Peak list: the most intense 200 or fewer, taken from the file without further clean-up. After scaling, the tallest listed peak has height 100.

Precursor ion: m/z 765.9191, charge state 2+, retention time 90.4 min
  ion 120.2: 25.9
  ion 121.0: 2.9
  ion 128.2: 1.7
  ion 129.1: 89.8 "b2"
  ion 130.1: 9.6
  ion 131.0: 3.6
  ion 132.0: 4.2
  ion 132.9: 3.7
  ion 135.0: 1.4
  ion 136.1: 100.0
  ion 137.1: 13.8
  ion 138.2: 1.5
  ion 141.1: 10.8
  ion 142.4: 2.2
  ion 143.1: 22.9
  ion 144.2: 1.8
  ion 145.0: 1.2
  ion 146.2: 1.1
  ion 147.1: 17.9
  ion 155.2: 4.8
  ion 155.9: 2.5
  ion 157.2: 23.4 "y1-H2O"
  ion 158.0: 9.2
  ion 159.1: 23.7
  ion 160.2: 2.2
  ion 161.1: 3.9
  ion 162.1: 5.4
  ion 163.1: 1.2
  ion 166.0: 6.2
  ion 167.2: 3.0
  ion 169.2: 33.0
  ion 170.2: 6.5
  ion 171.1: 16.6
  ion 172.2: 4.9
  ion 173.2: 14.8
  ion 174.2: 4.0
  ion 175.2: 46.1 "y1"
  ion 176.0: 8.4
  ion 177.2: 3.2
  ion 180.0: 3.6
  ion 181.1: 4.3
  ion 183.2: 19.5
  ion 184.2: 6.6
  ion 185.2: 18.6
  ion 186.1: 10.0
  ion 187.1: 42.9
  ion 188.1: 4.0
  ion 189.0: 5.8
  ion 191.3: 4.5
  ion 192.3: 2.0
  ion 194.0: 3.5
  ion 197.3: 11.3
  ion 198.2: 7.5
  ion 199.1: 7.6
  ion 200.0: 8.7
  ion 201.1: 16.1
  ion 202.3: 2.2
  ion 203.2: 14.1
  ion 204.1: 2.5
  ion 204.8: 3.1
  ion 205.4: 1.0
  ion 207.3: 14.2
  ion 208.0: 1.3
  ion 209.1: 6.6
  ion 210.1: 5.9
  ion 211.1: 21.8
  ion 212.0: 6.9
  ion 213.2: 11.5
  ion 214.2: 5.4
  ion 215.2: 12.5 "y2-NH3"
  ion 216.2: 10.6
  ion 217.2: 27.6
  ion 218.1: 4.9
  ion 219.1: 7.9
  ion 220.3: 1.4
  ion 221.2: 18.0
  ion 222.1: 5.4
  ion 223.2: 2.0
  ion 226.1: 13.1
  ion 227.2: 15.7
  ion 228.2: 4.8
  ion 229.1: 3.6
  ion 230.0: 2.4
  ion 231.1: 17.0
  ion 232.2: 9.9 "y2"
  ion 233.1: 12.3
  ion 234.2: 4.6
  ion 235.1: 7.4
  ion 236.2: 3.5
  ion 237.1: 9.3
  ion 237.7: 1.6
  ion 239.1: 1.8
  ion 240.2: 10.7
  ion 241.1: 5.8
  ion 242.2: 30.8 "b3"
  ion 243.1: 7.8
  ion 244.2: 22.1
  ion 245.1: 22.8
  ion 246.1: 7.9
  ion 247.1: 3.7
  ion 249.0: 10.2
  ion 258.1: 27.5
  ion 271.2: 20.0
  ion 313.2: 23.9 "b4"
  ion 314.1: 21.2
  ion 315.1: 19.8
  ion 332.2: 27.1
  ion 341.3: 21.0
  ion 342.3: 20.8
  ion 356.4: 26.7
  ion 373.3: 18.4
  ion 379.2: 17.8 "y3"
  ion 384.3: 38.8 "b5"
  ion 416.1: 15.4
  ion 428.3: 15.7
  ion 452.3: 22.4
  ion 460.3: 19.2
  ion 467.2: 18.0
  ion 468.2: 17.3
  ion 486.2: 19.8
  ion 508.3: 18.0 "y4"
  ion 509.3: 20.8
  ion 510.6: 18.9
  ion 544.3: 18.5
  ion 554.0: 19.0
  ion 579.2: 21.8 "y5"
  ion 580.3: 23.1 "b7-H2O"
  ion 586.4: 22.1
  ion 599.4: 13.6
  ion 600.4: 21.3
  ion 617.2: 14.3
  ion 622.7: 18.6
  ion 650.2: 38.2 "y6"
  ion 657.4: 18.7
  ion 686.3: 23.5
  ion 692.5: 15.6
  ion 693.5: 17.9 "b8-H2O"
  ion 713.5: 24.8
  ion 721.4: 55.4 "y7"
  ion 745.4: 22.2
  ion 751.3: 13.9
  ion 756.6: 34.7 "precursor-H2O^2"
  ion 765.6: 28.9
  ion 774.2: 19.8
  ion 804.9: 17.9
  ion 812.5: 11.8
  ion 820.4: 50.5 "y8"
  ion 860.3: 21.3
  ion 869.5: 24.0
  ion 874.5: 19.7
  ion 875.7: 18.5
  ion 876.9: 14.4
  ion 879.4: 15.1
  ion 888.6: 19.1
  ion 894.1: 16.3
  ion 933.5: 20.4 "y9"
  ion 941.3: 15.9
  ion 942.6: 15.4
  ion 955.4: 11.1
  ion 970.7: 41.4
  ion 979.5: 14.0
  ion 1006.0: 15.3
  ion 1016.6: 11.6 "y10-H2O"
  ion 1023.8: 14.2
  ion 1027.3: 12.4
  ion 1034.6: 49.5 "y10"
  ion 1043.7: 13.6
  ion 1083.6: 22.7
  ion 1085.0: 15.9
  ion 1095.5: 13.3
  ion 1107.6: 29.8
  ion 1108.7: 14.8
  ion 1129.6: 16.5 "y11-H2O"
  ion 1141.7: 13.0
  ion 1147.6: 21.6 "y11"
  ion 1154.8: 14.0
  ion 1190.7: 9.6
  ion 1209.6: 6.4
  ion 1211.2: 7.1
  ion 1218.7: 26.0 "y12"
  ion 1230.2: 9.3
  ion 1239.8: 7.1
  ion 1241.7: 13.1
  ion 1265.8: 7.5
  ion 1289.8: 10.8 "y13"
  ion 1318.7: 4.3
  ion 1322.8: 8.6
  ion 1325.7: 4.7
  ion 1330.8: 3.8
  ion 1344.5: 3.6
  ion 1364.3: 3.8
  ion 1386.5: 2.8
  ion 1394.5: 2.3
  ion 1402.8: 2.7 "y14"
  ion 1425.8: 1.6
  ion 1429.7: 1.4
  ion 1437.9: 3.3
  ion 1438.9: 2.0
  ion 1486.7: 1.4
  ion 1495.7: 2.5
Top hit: AGIAALTLVAAAEM[+15.9949]GR
Estimated confidence: secure, 99%
Chemical formula: C65H115N19O21S | Monoisotopic mass: 1529.8236 Da | Precursor mass error: +0.1 ppm | Share of listed intensity explained: 25% | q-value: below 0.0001 | Species: Mycolicibacterium smegmatis | Precursor neutral mass: 1529.824 Da | Stretches of unproven order: A1-G2

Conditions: The origin of the sample is Mycolicibacterium smegmatis. Proteolysis was carried out with trypsin. MS used: Orbitrap Fusion. Fragment tolerance: 0.5 m/z.